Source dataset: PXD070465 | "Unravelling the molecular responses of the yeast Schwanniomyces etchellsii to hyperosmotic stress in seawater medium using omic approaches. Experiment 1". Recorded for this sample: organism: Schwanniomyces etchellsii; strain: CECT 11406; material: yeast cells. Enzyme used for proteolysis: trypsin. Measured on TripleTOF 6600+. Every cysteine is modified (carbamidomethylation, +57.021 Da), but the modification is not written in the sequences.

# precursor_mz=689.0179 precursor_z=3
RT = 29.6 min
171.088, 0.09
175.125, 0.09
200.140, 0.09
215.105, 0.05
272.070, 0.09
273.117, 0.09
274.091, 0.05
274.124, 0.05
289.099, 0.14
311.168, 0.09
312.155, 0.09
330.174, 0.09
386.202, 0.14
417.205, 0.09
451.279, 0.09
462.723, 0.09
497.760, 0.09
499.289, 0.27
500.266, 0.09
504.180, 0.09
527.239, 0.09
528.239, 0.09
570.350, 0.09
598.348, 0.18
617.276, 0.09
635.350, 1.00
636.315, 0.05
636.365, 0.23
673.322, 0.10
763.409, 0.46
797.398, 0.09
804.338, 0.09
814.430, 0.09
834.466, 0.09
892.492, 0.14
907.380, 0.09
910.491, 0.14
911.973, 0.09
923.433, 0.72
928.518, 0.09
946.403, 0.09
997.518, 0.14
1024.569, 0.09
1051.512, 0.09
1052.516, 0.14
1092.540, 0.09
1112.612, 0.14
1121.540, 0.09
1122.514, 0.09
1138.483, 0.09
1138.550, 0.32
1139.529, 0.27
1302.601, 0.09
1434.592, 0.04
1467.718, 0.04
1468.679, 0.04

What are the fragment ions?
635.350 y5, 763.409 y6 +Q, 923.433 y7 +C, 1051.512 y8 +Q, 1138.550 y9 +S, 1467.718 y12 +DTL, 273.117 b3 +SAN, 386.202 b4 +L, 499.289 b5 +L, 598.348 b6 +V, 814.430 b8 +DT, 797.398 b8-NH3, 910.491 b9-NH3, 997.518 b10-NH3, 215.105 internal-VD, 289.099 internal-QC

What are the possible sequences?
SANLLVDTLSQCQPSYIR
Confidence: secure
Next best: n/a

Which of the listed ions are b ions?
b3, b4, b5, b6 and b8.

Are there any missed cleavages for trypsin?
Zero.

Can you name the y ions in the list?
y5, y6, y7, y8, y9 and y12.

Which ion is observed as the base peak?
The ion at m/z 635.350 is y5, corresponding to the last 5 residues (PSYIR), charge 1+.